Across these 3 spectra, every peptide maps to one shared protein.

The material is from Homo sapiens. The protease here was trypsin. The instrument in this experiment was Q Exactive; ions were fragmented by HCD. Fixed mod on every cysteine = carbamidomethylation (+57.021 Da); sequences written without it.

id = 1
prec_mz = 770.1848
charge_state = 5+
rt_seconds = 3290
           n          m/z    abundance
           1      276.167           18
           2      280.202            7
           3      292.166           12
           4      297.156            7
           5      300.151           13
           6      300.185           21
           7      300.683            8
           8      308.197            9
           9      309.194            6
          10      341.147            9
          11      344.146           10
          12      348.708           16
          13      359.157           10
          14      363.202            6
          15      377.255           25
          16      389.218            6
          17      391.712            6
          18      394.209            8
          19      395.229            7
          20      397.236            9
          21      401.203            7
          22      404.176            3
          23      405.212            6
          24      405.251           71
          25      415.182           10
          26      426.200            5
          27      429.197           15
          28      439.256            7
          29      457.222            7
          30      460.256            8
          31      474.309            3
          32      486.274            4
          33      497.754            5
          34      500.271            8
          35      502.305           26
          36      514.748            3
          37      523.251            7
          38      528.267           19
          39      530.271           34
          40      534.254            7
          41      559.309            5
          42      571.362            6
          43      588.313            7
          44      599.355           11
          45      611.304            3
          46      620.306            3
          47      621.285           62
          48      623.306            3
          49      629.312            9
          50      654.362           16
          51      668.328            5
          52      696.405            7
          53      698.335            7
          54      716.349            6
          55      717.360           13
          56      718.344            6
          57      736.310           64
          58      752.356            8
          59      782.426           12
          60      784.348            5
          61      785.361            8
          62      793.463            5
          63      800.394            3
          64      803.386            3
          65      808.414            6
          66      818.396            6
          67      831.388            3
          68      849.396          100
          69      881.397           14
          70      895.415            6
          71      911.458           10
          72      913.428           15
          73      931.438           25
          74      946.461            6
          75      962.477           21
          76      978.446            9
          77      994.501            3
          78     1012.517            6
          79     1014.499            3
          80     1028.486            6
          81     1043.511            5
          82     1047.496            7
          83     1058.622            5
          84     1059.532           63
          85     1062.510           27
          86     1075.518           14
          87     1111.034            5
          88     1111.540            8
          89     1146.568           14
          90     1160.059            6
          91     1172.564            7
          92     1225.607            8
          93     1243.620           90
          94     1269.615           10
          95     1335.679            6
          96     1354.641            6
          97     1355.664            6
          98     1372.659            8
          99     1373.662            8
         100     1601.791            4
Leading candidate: ALDEVTSSQPPPLPPPPPPAQETQEPSPILDSEETR (very high)
Fragment ions: y2 = 276.167 | y3 = 405.212 | y4 = 534.254 | y5 = 621.285 | y6 = 736.310 | y7 = 849.396 | y8 = 962.477 | y9 = 1059.532 | y9^2+ = 530.271 | y10 = 1146.568 | y11 = 1243.620 | y12 = 1372.659 | y19^2+ = 1062.510 | y20^2+ = 1111.034 | b3 = 300.151 | b4 = 429.197 | b5 = 528.267 | b6 = 629.312 | b7 = 716.349 | b8 = 803.386 | b9 = 931.438 | b10 = 1028.486 | b13 = 1335.679 | y7-H2O = 831.388 | y11-H2O = 1225.607 | y12-H2O = 1354.641 | b6-H2O = 611.304 | b7-H2O = 698.335 | b8-H2O = 785.361 | b9-H2O = 913.428 | a4 = 401.203 | a5 = 500.271 | internal-PPP = 292.166 | internal-PAQ = 297.156 | internal-PPL = 308.197 | internal-QET-H2O = 341.147 | internal-DEV = 344.146 | internal-QET = 359.157 | internal-PPPA = 363.202 | internal-PPPP = 389.218 | internal-PPAQ = 394.209 | internal-PSPI = 395.229 | internal-TSSQ = 404.176 | internal-PPPL = 405.251 | internal-PAQE = 426.200 | internal-PILD = 439.256 | internal-PPPPA = 460.256 | internal-PPPPP = 486.274 | internal-PPPLP = 502.305 | internal-PPAQE = 523.251 | internal-PPPPAQ = 588.313 | internal-PPPLPP = 599.355 | internal-PPPAQE = 620.306 | y20^2+ iso1 = 1111.540 | y12 iso1 = 1373.662

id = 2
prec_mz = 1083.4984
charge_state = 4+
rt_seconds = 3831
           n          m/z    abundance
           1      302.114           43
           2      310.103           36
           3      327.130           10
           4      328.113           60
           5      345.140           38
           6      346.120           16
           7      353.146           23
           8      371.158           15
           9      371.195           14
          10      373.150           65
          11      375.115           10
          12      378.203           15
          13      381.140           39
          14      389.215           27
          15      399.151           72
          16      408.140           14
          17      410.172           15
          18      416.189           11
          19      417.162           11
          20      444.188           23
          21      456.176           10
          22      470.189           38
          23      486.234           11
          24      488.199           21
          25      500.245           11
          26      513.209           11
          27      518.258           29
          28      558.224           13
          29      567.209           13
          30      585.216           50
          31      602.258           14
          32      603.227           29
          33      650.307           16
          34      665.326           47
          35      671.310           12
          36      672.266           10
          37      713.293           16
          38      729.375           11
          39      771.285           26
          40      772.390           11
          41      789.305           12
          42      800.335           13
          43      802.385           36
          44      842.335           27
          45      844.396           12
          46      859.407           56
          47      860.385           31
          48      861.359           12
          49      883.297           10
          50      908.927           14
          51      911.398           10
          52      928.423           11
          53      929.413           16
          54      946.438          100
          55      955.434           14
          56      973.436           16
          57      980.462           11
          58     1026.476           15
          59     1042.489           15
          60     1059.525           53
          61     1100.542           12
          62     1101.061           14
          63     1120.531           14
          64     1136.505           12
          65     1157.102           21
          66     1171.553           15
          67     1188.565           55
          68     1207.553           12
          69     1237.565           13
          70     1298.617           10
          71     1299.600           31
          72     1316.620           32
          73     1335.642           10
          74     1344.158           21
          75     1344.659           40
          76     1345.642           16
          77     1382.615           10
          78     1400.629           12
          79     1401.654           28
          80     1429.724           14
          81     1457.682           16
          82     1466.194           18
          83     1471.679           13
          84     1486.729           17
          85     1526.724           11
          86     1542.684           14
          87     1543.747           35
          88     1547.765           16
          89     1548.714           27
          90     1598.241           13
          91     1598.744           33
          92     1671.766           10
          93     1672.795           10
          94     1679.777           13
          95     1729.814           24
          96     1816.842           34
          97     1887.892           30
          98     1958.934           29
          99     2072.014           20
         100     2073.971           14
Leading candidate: EESAADWALYTYEDGSDDLKLAASGEGGLQELSGHFENQK (very high)
Fragment ions: y3 = 389.215 | y4 = 518.258 | y5 = 665.326 | y6 = 802.385 | y7 = 859.407 | y8 = 946.438 | y9 = 1059.525 | y10 = 1188.565 | y11 = 1316.620 | y12 = 1429.724 | y13 = 1486.729 | y14 = 1543.747 | y14^2+ = 772.390 | y15 = 1672.795 | y16 = 1729.814 | y17 = 1816.842 | y17^2+ = 908.927 | y18 = 1887.892 | y19 = 1958.934 | y20 = 2072.014 | y21^2+ = 1100.542 | y22^2+ = 1157.102 | y26^2+ = 1344.158 | y27^2+ = 1401.654 | y28^2+ = 1466.194 | y30^2+ = 1598.241 | y31^2+ = 1679.777 | b3 = 346.120 | b4 = 417.162 | b5 = 488.199 | b6 = 603.227 | b7 = 789.305 | b9 = 973.436 | b10 = 1136.505 | y4-H2O = 500.245 | y8-H2O = 928.423 | y8-NH3 = 929.413 | y9-NH3 = 1042.489 | y10-NH3 = 1171.553 | y11-H2O = 1298.617 | y11-NH3 = 1299.600 | y11-NH3^2+ = 650.307 | y14-NH3 = 1526.724 | y26-NH3^2+ = 1335.642 | y28-NH3^2+ = 1457.682 | b3-H2O = 328.113 | b4-H2O = 399.151 | b5-H2O = 470.189 | b6-H2O = 585.216 | b8-H2O = 842.335 | internal-DW = 302.114 | internal-SAAD = 345.140 | internal-LQE = 371.195 | internal-ADW = 373.150 | internal-DGSD = 375.115 | internal-LYT = 378.203 | internal-YED = 408.140 | internal-AADW = 444.188 | internal-DWAL = 486.234 | y26^2+ iso1 = 1344.659 | y30^2+ iso1 = 1598.744

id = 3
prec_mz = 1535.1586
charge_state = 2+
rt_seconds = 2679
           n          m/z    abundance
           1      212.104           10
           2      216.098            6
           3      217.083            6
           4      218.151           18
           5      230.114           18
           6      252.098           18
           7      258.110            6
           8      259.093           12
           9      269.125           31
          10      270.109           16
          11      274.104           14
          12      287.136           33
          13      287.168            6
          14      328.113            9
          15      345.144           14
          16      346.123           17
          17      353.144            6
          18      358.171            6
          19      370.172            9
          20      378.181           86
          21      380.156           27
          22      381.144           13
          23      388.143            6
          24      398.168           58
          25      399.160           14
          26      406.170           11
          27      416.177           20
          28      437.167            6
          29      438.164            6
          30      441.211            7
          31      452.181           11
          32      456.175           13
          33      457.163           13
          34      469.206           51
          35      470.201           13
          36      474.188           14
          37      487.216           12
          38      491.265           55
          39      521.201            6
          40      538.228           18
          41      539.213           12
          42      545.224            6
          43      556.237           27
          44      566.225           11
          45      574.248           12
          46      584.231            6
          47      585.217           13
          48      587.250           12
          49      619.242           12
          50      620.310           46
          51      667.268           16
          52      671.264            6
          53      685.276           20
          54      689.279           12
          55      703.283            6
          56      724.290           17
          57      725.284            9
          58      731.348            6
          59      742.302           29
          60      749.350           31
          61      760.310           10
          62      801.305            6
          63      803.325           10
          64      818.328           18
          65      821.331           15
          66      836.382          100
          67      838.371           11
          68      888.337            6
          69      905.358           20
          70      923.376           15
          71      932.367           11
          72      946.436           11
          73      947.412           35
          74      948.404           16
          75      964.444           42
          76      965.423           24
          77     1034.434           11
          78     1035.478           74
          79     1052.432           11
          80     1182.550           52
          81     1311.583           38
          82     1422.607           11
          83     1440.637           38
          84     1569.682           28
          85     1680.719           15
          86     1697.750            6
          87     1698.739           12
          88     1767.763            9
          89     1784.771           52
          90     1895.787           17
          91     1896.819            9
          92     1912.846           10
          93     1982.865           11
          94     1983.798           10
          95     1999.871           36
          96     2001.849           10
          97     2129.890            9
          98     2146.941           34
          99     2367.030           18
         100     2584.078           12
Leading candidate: EGTQASEGYFSQSQEEEFAQSEELCAK (very high)
Fragment ions: y2 = 218.151 | y3 = 378.181 | y4 = 491.265 | y5 = 620.310 | y6 = 749.350 | y7 = 836.382 | y8 = 964.444 | y9 = 1035.478 | y10 = 1182.550 | y11 = 1311.583 | y12 = 1440.637 | y13 = 1569.682 | y14 = 1697.750 | y15 = 1784.771 | y16 = 1912.846 | y17 = 1999.871 | y18 = 2146.941 | y20 = 2367.030 | b4 = 416.177 | b5 = 487.216 | b6 = 574.248 | b7 = 703.283 | b8 = 760.310 | b9 = 923.376 | y6-H2O = 731.348 | y8-H2O = 946.436 | y8-NH3 = 947.412 | y12-H2O = 1422.607 | y14-NH3 = 1680.719 | y15-NH3 = 1767.763 | y16-NH3 = 1895.787 | y16-NH3^2+ = 948.404 | y18-NH3 = 2129.890 | b3-H2O = 270.109 | b4-H2O = 398.168 | b5-H2O = 469.206 | b6-H2O = 556.237 | b7-H2O = 685.276 | b8-H2O = 742.302 | b9-H2O = 905.358 | b10-H2O = 1052.432 | internal-TQ-H2O = 212.104 | internal-SQ = 216.098 | internal-SE = 217.083 | internal-TQ = 230.114 | internal-QE = 258.110 | internal-EE = 259.093 | internal-GTQ-H2O = 269.125 | internal-SEG = 274.104 | internal-GTQ = 287.136 | internal-SEE-H2O = 328.113 | internal-SQE = 345.144 | internal-SEE = 346.123 | internal-GTQA = 358.171 | internal-SEGY = 437.167 | internal-SQEE = 474.188

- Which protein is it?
  Drebrin (DBN1, Q16643).

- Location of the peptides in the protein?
  EESAADWALYTYEDGSDDLKLAASGEGGLQELSGHFENQK (23-62), ALDEVTSSQPPPLPPPPPPAQETQEPSPILDSEETR (355-390), EGTQASEGYFSQSQEEEFAQSEELCAK (589-615).

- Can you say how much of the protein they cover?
  Coverage 16% (103/649 residues).